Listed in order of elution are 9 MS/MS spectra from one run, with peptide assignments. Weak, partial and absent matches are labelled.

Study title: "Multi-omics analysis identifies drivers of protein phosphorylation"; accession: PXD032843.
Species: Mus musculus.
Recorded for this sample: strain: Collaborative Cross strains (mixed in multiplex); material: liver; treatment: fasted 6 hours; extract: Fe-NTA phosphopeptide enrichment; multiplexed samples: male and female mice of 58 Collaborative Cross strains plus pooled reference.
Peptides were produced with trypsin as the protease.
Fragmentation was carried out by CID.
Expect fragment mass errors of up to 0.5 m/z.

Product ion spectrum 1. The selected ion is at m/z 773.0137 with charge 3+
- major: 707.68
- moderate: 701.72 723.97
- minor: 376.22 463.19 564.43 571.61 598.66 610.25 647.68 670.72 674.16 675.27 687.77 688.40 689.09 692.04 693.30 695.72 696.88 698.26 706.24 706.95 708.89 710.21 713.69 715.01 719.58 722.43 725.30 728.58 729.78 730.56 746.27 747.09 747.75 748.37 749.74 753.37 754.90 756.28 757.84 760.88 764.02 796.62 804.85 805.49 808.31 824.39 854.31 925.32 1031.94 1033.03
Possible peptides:
#1 [+229.1629]-GNGS[+79.9663]GGSRENS[+79.9663]TVDFSK[+229.1629] (prob. 40%)
#2 [+229.1629]-GNGSGGS[+79.9663]RENS[+79.9663]TVDFSK[+229.1629] (prob. 30%)
#3 [+229.1629]-GNGS[+79.9663]GGS[+79.9663]RENSTVDFSK[+229.1629] (prob. 25%)
Same sequence; the site is what is uncertain.
Assignments under the best match: 610.25: y3 | 647.68: b11-98^2+ | 687.77: b11-18^2+ | 725.30: y4 | 746.27: y10^2+ | 805.49: b14-98^2+ | 808.31: b7-18 | 854.31: b14^2+

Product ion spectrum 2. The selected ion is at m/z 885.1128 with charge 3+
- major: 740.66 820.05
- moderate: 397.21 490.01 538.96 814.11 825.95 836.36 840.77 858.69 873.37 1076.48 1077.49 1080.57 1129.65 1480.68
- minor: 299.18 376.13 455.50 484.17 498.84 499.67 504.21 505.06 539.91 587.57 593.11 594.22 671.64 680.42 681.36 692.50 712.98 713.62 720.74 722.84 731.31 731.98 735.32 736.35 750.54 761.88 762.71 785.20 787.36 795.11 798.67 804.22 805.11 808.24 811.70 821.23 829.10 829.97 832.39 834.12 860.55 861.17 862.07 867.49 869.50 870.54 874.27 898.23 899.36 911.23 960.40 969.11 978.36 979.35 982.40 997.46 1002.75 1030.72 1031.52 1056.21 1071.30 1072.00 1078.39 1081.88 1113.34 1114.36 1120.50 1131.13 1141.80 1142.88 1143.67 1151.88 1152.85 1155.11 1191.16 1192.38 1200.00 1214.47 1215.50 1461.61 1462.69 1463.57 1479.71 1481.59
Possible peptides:
#1 [+229.1629]-S[+79.9663]PVGK[+229.1629]S[+79.9663]PPATGSAYGSSQK[+229.1629] (prob. 95%)
Assignments: 376.13: y1 | 397.21: b1 | 504.21: y2 | 538.96: b6-98^2+ | 735.32: y5 | 740.66: y13^2+ | 1076.48: b6-98 | 1077.49: b6-98 isotope | 1080.57: y17^2+ | 1462.69: y13-17 | 1463.57: y13-17 isotope | 1479.71: y13

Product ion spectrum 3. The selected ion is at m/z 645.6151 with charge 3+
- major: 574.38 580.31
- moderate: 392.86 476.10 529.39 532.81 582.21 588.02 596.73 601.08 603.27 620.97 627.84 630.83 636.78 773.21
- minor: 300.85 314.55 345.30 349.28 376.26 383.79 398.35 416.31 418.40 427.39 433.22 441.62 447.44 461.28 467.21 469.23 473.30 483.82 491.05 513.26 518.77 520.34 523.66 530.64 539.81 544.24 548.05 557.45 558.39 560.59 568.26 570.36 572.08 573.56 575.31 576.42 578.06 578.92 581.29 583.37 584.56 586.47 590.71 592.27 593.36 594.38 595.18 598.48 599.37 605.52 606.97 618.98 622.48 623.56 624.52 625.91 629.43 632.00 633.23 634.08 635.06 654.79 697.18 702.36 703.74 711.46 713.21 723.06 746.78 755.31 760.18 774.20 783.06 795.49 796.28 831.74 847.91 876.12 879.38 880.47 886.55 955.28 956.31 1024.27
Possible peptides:
#1 [+229.1629]-C[+57.0215]THS[+79.9663]SS[+79.9663]IEDLALGR (prob. 65%)
#2 [+229.1629]-C[+57.0215]THSS[+79.9663]S[+79.9663]IEDLALGR (prob. 15%)
#3 [+229.1629]-C[+57.0215]T[+79.9663]HSSS[+79.9663]IEDLALGR (prob. 10%)
#4 [+229.1629]-C[+57.0215]THS[+79.9663]S[+79.9663]SIEDLALGR (prob. 5%)
Same sequence; the site is what is uncertain.
Assignments under the best match: 345.30: y3 | 392.86: b5-98^2+ | 416.31: y4 | 473.30: b2-18 | 529.39: y5 | 532.81: b7-98^2+ | 582.21: b7^2+ | 703.74: b9^2+ | 711.46: b10-98^2+ | 773.21: y13^2+ | 886.55: y8

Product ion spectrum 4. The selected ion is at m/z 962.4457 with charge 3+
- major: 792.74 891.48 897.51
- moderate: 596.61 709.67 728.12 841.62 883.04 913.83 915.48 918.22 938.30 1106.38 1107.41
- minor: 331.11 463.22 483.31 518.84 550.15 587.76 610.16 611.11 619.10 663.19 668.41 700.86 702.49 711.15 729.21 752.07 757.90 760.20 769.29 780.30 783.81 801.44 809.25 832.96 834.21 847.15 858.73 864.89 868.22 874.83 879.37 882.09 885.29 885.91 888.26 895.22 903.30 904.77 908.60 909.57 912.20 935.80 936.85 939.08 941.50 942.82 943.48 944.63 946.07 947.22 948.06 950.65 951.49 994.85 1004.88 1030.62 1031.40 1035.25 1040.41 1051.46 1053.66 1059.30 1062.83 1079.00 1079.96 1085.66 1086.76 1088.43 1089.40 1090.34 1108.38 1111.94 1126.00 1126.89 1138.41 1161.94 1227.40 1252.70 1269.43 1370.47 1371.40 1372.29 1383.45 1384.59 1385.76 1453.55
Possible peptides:
#1 [+229.1629]-HQDGLPYIDDS[+79.9663]PSSS[+79.9663]PHLSSK[+229.1629] (prob. 65%)
#2 [+229.1629]-HQDGLPYIDDS[+79.9663]PS[+79.9663]SSPHLSSK[+229.1629] (prob. 20%)
#3 [+229.1629]-HQDGLPYIDDS[+79.9663]PSS[+79.9663]SPHLSSK[+229.1629] (prob. 10%)
Same sequence; the site is what is uncertain.
Assignments under the best match: 463.22: y2 | 668.41: y10^2+ | 780.30: b5 | 897.51: y6 | 946.07: b15-98^2+ | 1040.41: b7

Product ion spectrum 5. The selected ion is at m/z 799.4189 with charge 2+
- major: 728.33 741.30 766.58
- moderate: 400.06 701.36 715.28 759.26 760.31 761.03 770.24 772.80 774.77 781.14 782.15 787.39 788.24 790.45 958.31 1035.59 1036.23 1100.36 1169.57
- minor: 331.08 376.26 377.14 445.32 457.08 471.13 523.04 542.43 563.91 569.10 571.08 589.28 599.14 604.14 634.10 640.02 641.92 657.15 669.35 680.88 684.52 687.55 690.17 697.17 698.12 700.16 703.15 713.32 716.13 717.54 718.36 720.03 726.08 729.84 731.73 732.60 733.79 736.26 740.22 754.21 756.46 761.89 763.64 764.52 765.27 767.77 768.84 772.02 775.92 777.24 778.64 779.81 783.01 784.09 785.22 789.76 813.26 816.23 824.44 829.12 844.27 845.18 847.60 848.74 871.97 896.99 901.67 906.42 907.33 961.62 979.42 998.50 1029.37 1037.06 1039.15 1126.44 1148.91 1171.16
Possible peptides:
#1 [+229.1629]-TS[+79.9663]AAGFPLVAAQR (prob. 90%)
Assignments: 331.08: b1 | 400.06: b2-98 | 445.32: y4 | 471.13: b3-98 | 542.43: b4-98 | 669.35: a5 | 697.17: b5 | 790.45: precursor-18^2+ | 844.27: b6 | 845.18: b6 isotope | 958.31: y9 | 1029.37: y10 | 1169.57: y12-98

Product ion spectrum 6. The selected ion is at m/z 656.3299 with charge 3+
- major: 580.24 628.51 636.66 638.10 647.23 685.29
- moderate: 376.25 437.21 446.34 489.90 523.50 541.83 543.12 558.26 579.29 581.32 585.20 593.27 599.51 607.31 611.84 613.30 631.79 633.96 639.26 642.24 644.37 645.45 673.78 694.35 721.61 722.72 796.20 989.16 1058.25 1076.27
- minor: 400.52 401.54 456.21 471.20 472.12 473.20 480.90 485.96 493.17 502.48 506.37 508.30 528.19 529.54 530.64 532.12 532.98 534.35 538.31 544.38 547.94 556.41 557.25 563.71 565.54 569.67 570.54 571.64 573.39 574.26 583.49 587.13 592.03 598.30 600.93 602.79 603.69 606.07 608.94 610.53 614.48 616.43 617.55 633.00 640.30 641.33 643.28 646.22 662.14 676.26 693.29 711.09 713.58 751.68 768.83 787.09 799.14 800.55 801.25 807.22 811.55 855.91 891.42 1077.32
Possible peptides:
#1 [+229.1629]-AYS[+79.9663]PTC[+57.0215]SPTLGFK[+229.1629] (prob. 45%)
#2 [+229.1629]-AY[+79.9663]SPTC[+57.0215]SPTLGFK[+229.1629] (prob. 45%)
Same sequence; the site is what is uncertain.
Assignments under the best match: 376.25: y1 | 446.34: y6^2+ or b6-98^2+ | 489.90: y7^2+ or b7-98^2+ | 523.50: y2 | 580.24: y3 | 581.32: y3 isotope | 587.13: b8^2+ | 638.10: b9^2+ | 673.78: b11-98^2+ | 685.29: b10-18^2+ | 693.29: y4 | 694.35: b10^2+ | 722.72: b11^2+ | 796.20: b12^2+ | 801.25: a5 | 989.16: b6 | 1076.27: b7 | 1077.32: b7 isotope

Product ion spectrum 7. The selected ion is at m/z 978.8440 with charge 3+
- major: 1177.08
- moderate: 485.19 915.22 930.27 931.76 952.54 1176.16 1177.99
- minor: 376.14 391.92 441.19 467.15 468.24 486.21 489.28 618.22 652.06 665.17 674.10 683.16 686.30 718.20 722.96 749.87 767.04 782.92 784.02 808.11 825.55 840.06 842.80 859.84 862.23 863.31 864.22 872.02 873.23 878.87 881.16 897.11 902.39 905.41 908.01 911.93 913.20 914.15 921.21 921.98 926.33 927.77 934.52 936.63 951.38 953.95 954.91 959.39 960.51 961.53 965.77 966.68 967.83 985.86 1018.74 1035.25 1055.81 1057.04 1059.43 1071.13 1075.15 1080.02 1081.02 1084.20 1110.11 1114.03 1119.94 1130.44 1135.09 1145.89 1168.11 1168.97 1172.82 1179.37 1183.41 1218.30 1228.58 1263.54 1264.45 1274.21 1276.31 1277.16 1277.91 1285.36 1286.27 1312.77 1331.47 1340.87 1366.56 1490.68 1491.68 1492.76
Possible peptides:
#1 [+229.1629]-ATT[+79.9663]PPNQGRPDSPVYANLQELK[+229.1629] (prob. 60%)
#2 [+229.1629]-ATTPPNQGRPDS[+79.9663]PVYANLQELK[+229.1629] (prob. 30%)
#3 [+229.1629]-AT[+79.9663]TPPNQGRPDSPVYANLQELK[+229.1629] (prob. 5%)
Same sequence; the site is what is uncertain.
Assignments under the best match: 485.19: b3-98 | 486.21: b3-98 isotope | 489.28: y2 | 674.10: b11-98^2+ | 722.96: b11^2+ | 897.11: b15-98^2+ | 930.27: y14^2+ | 1110.11: b19-98^2+ | 1177.08: y19^2+

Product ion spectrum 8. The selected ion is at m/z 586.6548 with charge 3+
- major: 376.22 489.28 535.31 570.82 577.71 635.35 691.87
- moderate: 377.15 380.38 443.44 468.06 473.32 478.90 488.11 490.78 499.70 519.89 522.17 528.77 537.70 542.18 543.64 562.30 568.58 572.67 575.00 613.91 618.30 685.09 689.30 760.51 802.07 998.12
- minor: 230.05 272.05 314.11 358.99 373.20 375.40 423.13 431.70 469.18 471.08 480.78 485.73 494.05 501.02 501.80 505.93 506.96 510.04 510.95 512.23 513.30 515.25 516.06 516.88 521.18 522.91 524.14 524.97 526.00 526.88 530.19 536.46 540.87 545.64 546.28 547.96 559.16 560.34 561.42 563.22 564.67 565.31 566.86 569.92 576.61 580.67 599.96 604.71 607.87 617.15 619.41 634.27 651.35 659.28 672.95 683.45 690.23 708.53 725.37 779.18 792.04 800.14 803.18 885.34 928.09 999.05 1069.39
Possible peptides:
#1 [+229.1629]-Y[+79.9663]SLEPVAAELK[+229.1629] (prob. 95%)
Assignments: 376.22: y1 | 377.15: y1 isotope | 473.32: b1 | 478.90: y7^2+ | 489.28: y2 | 490.78: b6-18^2+ | 499.70: b6^2+ | 535.31: b7^2+ | 542.18: b2-18 | 543.64: y8^2+ | 570.82: b8^2+ | 618.30: y3 | 619.41: y3 isotope | 635.35: b9^2+ | 689.30: y4 | 690.23: y4 isotope | 691.87: b10^2+ | 760.51: y5 | 802.07: b4 | 803.18: b4 isotope | 1069.39: b7

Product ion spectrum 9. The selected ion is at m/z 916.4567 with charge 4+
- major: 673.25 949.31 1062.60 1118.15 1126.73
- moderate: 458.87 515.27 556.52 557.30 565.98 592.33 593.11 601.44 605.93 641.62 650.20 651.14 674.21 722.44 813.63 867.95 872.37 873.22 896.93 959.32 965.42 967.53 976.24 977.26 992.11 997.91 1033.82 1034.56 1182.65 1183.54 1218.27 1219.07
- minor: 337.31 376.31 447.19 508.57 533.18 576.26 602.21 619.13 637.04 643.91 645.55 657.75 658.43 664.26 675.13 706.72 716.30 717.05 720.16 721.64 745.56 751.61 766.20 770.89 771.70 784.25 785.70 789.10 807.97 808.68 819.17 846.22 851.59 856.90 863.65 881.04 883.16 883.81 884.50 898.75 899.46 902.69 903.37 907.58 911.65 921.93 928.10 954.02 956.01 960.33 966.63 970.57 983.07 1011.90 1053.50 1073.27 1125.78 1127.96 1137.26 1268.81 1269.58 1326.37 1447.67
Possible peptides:
#1 [+229.1629]-SFS[+79.9663]MHDLTAIQGDEPVGHRPYQTLPEAK[+229.1629] (prob. 50%)
#2 [+229.1629]-S[+79.9663]FSMHDLTAIQGDEPVGHRPYQTLPEAK[+229.1629] (prob. 45%)
Same sequence; the site is what is uncertain.
Assignments under the best match: 376.31: y1 | 447.19: y2 | 458.87: b6-98^2+ | 515.27: b7-98^2+ | 533.18: b3-98 | 565.98: b8-98^2+ | 576.26: y3 | 601.44: b9-98^2+ | 650.20: b9^2+ | 651.14: y15^3+ | 657.75: b10-98^2+ | 664.26: b4-98 | 673.25: y4 | 674.21: y4 isotope | 807.97: b13-98^2+ | 813.63: y12^2+ | 846.22: y21^3+ | 872.37: b14-98^2+ | 899.46: b5 | 911.65: y14^2+ | 976.24: y15^2+ | 997.91: b24^3+ | 1011.90: y25^3+ | 1033.82: y16^2+ | 1182.65: y19^2+ | 1218.27: y20^2+ | 1268.81: y21^2+